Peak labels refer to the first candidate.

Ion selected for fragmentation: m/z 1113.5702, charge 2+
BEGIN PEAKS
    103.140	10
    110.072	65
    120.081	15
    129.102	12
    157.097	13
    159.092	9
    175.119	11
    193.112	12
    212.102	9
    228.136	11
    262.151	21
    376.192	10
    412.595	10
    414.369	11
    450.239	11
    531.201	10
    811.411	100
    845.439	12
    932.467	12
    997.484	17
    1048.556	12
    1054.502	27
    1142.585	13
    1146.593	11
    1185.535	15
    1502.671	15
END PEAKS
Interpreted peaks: y1 +R at 175.119; y4 +GFA at 450.239; y7 +PYT at 811.411; y8 +W at 997.484; y9 +G at 1054.502; y10 +M at 1185.535; y13 +TSE at 1502.671; b2 +GV at 157.097; y3-NH3 at 376.192; a2 at 129.102; immonium F at 120.081; immonium W at 159.092
Interpretation: GVELLVLTSEMGWPYTGFAR, 0.90
PTMs: none
Monoisotopic mass: 2225.1191 Da
Precursor error: +3.0 ppm
Bonds covered: 8 of 19
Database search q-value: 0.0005

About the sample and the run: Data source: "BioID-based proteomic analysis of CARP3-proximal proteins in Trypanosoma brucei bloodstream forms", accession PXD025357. Source species: Trypanosoma brucei. Sample conditions: material: cells; time: bloodstream form. enzyme=trypsin. Spectrometer: Q Exactive. Multiply charged fragments may be listed at their singly charged m/z, since the data were charge-deconvoluted.